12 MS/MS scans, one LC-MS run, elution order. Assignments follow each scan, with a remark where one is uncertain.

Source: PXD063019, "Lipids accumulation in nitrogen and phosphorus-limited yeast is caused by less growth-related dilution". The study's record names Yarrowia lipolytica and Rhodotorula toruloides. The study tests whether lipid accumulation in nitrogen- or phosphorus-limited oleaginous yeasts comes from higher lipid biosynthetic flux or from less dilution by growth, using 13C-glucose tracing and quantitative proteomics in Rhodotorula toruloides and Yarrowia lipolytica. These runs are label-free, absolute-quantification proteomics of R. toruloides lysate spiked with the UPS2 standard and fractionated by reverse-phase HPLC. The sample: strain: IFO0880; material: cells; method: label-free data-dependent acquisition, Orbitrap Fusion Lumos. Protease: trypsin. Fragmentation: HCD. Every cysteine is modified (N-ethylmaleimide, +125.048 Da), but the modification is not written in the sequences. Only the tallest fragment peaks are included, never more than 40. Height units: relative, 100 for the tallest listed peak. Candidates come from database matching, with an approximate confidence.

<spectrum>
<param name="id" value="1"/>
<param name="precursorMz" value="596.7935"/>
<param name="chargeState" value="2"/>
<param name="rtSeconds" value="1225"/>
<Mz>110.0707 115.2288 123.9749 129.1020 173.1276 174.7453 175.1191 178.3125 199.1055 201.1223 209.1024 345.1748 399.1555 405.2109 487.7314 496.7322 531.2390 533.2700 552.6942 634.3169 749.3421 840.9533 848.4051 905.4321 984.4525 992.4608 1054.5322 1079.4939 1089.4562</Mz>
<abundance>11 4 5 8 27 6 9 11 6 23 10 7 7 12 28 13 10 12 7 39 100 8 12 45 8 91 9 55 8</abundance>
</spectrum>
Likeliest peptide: LSSGVDTQTER (prob. 0.99)
Fragment ions: 749.34 -> y6; 992.46 -> y9; 1079.49 -> y10; 905.43 -> y8; 634.32 -> y5; 487.73 -> y9-H2O++; 173.13 -> a2; 201.12 -> b2; 496.73 -> y9++; 848.41 -> y7; 533.27 -> y4; 405.21 -> y3; 531.24 -> y10-H2O++; 175.12 -> y1; 345.17 -> b4

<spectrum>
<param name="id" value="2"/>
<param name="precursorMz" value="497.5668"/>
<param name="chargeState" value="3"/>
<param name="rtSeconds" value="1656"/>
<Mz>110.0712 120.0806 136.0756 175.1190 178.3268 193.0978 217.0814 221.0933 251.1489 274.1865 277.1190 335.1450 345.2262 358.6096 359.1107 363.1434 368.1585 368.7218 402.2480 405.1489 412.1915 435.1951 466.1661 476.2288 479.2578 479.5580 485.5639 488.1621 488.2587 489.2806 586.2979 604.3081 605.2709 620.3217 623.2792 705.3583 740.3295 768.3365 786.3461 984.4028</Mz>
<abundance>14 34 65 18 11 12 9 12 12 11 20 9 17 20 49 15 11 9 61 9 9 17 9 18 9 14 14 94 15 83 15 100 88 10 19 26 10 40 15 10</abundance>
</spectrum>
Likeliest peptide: EGGHLEYTDSGAVR (prob. 0.99)
Fragment ions: 604.31 -> y6; 605.27 -> b6-H2O; 489.28 -> y5; 136.08 -> imm Y; 402.25 -> y4; 768.34 -> b7-H2O; 705.36 -> y7; 623.28 -> b6; 476.23 -> b5-H2O; 175.12 -> y1; 435.20 -> b8-H2O++; 345.23 -> y3; 586.30 -> y6-H2O; 786.35 -> b7; 363.14 -> b4-H2O; 110.07 -> imm H; 274.19 -> y2; 984.40 -> b9-H2O; 217.08 -> int TD

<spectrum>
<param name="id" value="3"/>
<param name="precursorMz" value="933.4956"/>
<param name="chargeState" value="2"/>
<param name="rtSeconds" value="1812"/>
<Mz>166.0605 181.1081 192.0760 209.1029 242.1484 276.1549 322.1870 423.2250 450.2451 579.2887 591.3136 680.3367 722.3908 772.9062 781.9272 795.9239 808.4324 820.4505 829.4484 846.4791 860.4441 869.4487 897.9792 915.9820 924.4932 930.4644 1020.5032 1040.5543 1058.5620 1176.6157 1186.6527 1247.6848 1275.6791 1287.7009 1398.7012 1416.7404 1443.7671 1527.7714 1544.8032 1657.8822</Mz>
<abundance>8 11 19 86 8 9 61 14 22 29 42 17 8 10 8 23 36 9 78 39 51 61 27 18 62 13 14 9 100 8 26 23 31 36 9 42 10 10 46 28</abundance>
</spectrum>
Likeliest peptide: AHLQETKPDRVPAFEK (prob. 0.99)
Fragment ions: 1058.56 -> y9; 209.10 -> b2; 829.45 -> y14++; 924.49 -> prec-H2O++; 322.19 -> b3; 860.44 -> b15++; 1544.80 -> y13; 1416.74 -> y12; 591.31 -> y5; 846.48 -> y7; 1287.70 -> y11; 808.43 -> b7; 1275.68 -> b11; 579.29 -> b5; 1657.88 -> y14; 897.98 -> y15++; 1186.65 -> y10; 1247.68 -> a11; 795.92 -> b14++; 450.25 -> b4; 680.34 -> b6; 423.23 -> y3; 1020.50 -> b9; 181.11 -> a2; 772.91 -> y13++; 1443.77 -> b13; 1527.77 -> y13-NH3; 276.15 -> y2; 820.45 -> y14-H2O++; 1040.55 -> y9-H2O; 722.39 -> b13++; 1176.62 -> b10; 242.15 -> int LQ

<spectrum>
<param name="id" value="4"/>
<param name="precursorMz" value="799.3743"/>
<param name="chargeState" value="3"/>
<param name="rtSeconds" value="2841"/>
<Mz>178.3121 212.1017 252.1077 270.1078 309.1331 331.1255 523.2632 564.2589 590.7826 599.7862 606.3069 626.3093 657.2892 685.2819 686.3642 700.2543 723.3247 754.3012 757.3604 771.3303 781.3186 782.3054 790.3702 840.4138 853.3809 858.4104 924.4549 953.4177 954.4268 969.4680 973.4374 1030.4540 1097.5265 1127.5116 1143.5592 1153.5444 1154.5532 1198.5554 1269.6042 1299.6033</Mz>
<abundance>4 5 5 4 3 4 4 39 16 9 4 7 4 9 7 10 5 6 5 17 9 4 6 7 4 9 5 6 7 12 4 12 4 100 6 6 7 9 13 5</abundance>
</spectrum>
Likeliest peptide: GAQGSKPDVEQTAPGDTSFFSNR (prob. 0.90)
Fragment ions: 1127.51 -> y10; 564.26 -> y10++; 590.78 -> b12-H2O++; 1269.60 -> b13; 1030.45 -> y9; 969.47 -> b10; 1198.56 -> b12; 858.41 -> y7; 599.79 -> b12++; 840.41 -> b9; 626.31 -> b13-H2O++; 1299.60 -> y12; 757.36 -> y6; 523.26 -> y4; 973.44 -> y8; 1097.53 -> b11; 270.11 -> int PGD

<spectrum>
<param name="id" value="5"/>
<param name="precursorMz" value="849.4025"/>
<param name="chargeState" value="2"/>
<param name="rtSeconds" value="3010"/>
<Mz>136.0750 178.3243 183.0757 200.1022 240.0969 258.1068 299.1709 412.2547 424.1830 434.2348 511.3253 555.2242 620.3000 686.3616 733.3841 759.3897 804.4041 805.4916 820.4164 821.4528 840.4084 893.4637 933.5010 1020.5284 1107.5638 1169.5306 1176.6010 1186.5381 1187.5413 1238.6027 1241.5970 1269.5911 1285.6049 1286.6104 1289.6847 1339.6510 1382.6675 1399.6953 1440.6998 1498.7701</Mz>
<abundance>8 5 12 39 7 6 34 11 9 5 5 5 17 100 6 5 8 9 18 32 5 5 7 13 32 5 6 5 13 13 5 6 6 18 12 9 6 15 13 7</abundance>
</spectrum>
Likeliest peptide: EQTTMSSLSIGEATSR (prob. 0.99)
Fragment ions: 1107.56 -> y11; 820.42 -> y8; 620.30 -> y6; 1238.60 -> y12; 1440.70 -> y14; 1020.53 -> y10; 1339.65 -> y13; 933.50 -> y9; 240.10 -> b2-H2O; 733.38 -> y7; 258.11 -> b2; 434.23 -> y4

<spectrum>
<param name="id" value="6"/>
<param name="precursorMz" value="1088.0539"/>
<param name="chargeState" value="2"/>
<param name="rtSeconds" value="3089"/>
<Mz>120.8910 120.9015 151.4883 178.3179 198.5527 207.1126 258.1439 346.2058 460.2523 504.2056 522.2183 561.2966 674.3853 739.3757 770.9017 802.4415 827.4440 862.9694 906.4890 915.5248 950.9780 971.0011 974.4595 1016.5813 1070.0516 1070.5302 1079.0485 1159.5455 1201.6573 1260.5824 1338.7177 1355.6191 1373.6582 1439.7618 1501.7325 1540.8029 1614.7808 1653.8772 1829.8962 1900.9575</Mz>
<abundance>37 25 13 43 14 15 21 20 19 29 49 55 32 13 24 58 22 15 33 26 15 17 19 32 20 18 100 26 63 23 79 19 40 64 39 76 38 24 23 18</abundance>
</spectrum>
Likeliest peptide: AYESAITTHNATLGALTNAQK (prob. 0.99)
Fragment ions: 1079.05 -> prec-H2O++; 1338.72 -> y13; 1540.80 -> y15; 1439.76 -> y14; 1201.66 -> y12; 802.44 -> y8; 561.30 -> y5; 522.22 -> b5; 1373.66 -> b13; 1501.73 -> b15; 1614.78 -> b16; 906.49 -> y18++; 1016.58 -> y10; 674.39 -> y6; 504.21 -> b5-H2O; 1159.55 -> b11; 915.52 -> y9; 1653.88 -> y16; 770.90 -> y15++; 1260.58 -> b12; 1829.90 -> b18; 827.44 -> y16++; 258.14 -> y2-NH3; 346.21 -> y3; 460.25 -> y4; 974.46 -> b9; 1900.96 -> b19; 971.00 -> y19++; 950.98 -> b19++; 862.97 -> y17++; 207.11 -> a2

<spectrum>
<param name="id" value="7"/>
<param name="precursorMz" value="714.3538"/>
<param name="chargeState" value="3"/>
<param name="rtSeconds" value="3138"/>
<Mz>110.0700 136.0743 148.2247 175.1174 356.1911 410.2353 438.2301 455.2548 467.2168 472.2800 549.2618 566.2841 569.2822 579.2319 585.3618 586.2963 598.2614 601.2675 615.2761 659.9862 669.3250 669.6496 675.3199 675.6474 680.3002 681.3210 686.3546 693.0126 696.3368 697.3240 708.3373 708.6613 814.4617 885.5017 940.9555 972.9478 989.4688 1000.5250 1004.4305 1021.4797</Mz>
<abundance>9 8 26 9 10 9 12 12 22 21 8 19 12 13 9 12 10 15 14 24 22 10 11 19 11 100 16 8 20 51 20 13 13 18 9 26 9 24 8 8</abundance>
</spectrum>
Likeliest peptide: VPGTGMM(ox)VTNHDATQLPSLR (prob. 0.50); else VPGTGM(ox)MVTNHDATQLPSLR (prob. 0.40)
The doubt is over which residue is modified.
Fragment ions under the best match: 681.32 -> y19+++; 972.95 -> y18++; 1000.53 -> y9; 472.28 -> y4; 708.34 -> prec-H2O+++; 885.50 -> y8; 814.46 -> y7; 708.66 -> prec-NH3+++; 455.25 -> y4-NH3; 175.12 -> y1; 940.96 -> y18-CH4SO++; 585.36 -> y5; 110.07 -> imm H; 1021.48 -> y19++; 693.01 -> prec-CH4SO+++; 1004.43 -> b10

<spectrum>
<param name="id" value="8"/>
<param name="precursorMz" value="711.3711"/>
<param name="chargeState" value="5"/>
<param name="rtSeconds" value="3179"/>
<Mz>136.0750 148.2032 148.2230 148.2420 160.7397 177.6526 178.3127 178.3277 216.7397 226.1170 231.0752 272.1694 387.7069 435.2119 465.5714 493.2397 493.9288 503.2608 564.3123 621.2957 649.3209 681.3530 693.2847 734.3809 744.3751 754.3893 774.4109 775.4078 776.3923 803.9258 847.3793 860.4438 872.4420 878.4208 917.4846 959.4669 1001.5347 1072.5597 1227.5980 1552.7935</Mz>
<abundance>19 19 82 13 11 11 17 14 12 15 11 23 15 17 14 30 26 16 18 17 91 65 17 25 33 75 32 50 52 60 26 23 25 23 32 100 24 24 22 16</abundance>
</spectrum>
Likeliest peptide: RSHSSVSHPPPQPIVVQPAPGAVAYSTALQGSSSR (prob. 0.90)
Fragment ions: 649.32 -> b12++; 754.39 -> b14++; 803.93 -> b15++; 776.39 -> y16++; 917.48 -> b17++; 493.24 -> y5; 734.38 -> y7; 1001.53 -> b19++; 878.42 -> b8; 860.44 -> y18++; 1227.60 -> y12; 136.08 -> imm Y; 621.30 -> y6; 503.26 -> b14+++; 226.12 -> int PQ; 465.57 -> b13+++

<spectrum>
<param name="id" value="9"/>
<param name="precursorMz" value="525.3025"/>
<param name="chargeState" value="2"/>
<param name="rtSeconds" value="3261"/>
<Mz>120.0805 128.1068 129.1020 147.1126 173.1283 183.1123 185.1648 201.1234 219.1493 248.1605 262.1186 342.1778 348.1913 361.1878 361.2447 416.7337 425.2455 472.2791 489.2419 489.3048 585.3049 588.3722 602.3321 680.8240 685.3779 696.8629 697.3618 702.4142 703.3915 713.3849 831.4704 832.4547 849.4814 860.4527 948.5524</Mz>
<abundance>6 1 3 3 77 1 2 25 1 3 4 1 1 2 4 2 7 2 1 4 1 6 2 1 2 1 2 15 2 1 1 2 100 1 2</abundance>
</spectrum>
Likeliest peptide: TVFNVQLTK (prob. 0.99)
Fragment ions: 849.48 -> y7; 173.13 -> a2; 201.12 -> b2; 702.41 -> y6; 425.25 -> y7++; 588.37 -> y5; 120.08 -> imm F; 489.30 -> y4; 262.12 -> int FN; 361.24 -> y3; 147.11 -> y1; 248.16 -> y2; 129.10 -> y1-H2O; 832.45 -> y7-NH3; 361.19 -> int VFN; 948.55 -> y8; 416.73 -> y7-NH3++; 472.28 -> y4-NH3; 489.24 -> int FNVQ; 183.11 -> b2-H2O; 831.47 -> y7-H2O; 342.18 -> int NVQ; 348.19 -> b3

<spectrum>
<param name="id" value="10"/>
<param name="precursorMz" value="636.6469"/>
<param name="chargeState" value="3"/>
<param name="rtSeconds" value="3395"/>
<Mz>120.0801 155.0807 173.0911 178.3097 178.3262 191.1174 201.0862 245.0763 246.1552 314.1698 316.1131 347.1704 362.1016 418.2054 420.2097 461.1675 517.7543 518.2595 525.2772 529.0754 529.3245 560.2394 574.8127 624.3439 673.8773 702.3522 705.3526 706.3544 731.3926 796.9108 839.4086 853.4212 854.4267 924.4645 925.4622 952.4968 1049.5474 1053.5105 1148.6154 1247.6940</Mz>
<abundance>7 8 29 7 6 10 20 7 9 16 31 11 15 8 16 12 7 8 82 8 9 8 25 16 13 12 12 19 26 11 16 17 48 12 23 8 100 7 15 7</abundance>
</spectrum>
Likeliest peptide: AEDMDVVVPIHNAVNER (prob. 0.99)
Fragment ions: 1049.55 -> y9; 525.28 -> y9++; 854.43 -> y15++; 316.11 -> b3; 173.09 -> a2; 731.39 -> y13++; 574.81 -> y10++; 201.09 -> b2; 420.21 -> y7++; 839.41 -> y7; 314.17 -> int DVV; 624.34 -> y11++; 1148.62 -> y10; 362.10 -> int DMD; 673.88 -> y12++; 461.17 -> int DMDV; 702.35 -> y6; 796.91 -> y14++; 952.50 -> y8; 418.21 -> y3; 1247.69 -> y11; 245.08 -> int ED

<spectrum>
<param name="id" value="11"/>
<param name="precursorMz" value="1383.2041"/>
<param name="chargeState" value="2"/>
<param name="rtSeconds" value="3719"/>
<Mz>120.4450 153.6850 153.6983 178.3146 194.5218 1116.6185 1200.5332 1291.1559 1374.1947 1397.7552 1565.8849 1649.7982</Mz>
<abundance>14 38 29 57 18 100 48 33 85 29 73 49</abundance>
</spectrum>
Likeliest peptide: SPSASTGMSLGHSPAPIAPPGPAPGLASPR (prob. 0.60)
Fragment ions: 1116.62 -> y12; 1374.19 -> prec-H2O++; 1565.88 -> y17; 1649.80 -> b18; 1200.53 -> b13; 1291.16 -> y28++

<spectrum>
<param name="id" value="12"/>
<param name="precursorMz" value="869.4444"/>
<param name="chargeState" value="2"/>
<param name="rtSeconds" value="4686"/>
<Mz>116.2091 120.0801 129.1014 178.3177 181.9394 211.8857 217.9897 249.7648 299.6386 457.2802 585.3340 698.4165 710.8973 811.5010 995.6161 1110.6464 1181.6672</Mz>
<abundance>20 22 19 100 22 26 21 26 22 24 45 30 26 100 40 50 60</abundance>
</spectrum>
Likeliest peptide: ACQEADAILLGAVGGPK (prob. 0.90)
Fragment ions: 811.50 -> y9; 1110.65 -> y12; 585.33 -> y7; 995.62 -> y11; 698.42 -> y8; 710.90 -> y15-H2O++; 457.28 -> y5; 129.10 -> y1-H2O